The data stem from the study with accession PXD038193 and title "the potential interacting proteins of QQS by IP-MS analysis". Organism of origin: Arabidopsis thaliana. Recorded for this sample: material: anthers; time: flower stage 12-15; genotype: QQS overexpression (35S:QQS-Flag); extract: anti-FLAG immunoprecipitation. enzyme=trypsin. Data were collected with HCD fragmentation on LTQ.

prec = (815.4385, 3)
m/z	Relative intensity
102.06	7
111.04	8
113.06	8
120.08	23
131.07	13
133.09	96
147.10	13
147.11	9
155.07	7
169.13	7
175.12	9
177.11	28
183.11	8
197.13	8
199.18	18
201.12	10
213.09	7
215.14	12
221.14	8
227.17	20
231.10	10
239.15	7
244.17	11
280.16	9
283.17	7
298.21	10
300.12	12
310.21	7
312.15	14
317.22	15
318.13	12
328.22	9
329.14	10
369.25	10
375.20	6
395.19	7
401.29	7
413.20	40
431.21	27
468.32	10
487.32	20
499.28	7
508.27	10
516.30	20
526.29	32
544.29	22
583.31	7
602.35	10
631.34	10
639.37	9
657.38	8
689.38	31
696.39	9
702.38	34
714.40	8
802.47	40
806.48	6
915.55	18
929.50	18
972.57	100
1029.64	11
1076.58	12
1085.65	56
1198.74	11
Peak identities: 702.38 -> y6; 120.08 -> immonium F; 516.30 -> y4; 227.17 -> b2; 929.50 -> y8; 199.18 -> a2; 1076.58 -> y9; 369.25 -> b4; 468.32 -> b5; 631.34 -> y5; 298.21 -> b3; 175.12 -> y1; 102.06 -> immonium E; 401.29 -> y3
Ranking:
1) LLAAVSQSTPVTEAFNLADDILR - confident, 99%
Monoisotopic mass: 2443.2959 Da | Precursor mass error: -0.9 ppm | Matched intensity: 19% | Cleavages seen: 11 of 22 | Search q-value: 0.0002 | Precursor neutral mass: 2443.294 Da | Order not shown by the fragments: S6-A14, N16-L17